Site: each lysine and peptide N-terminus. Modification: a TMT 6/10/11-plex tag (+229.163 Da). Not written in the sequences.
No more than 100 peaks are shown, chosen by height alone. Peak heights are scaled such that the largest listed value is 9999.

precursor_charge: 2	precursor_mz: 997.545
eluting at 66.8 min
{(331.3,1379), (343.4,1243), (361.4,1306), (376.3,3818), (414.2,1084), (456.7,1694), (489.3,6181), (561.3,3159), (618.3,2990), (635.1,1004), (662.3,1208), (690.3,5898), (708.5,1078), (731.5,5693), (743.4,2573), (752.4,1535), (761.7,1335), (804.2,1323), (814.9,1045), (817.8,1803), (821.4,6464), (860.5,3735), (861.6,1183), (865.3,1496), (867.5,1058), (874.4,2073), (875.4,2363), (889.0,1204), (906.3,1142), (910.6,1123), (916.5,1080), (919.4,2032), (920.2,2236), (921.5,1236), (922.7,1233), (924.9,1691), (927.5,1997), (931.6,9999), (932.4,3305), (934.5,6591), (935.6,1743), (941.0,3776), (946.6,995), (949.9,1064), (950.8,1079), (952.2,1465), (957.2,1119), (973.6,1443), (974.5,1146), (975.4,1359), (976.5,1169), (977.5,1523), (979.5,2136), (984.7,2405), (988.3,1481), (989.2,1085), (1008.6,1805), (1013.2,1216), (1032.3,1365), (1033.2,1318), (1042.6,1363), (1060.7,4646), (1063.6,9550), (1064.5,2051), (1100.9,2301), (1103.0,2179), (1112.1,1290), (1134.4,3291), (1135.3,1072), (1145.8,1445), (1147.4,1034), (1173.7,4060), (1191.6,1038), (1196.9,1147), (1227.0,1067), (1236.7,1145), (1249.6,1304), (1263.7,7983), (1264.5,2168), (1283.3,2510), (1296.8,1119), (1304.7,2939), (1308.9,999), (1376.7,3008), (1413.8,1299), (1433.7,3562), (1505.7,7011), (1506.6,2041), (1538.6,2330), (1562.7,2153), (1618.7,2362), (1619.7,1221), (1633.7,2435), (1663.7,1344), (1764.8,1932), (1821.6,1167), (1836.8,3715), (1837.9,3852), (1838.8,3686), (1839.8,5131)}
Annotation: y1 (376.3), y2 (489.3), y3 (618.3), y4 (731.5), y5 (860.5), y6 (931.6), y7 (1060.7), y8 (1173.7), y9 (1304.7), y10 (1433.7), y11 (1562.7), y12 (1663.7), b1 (331.3), b3 (561.3), b4 (690.3), b5 (821.4), b6 (934.5), b7 (1063.6), b8 (1134.4), b9 (1263.7), b10 (1376.7), b11 (1505.7), b12 (1618.7), b2-H2O (414.2), b6-H2O (916.5), a4 (662.3), y5 13C (861.6), b6 13C (935.6), b7 13C (1064.5), b8 13C (1135.3), b9 13C (1264.5), b11 13C (1506.6), b12 13C (1619.7)
Potential peptides:
1. TTEEMLEAELELK: firm, 99%
Modifications: only the fixed ones | Chemical formula: C81[13C]8H150N16[15N]2O30S | Protein: Eukaryotic translation initiation factor 4 gamma 3 (EIF4G3, O43432) | Position in protein: 518-530 | Organism: Homo sapiens | Observed mass: 1993.075 Da | Order taken from the database: none

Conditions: This one is from Homo sapiens. Sample conditions: strain: HEK293T; material: cells; extract: streptavidin pull-down of biotinylated proteins; mixed conditions: BioID2 alone, BioID2-polyGP, -polyGA, -polyPA, -polyGR, -polyPR, pools. Protease: trypsin. Acquisition: CID on Orbitrap Fusion Lumos. MS2 resolution: low (0.5 m/z tolerance).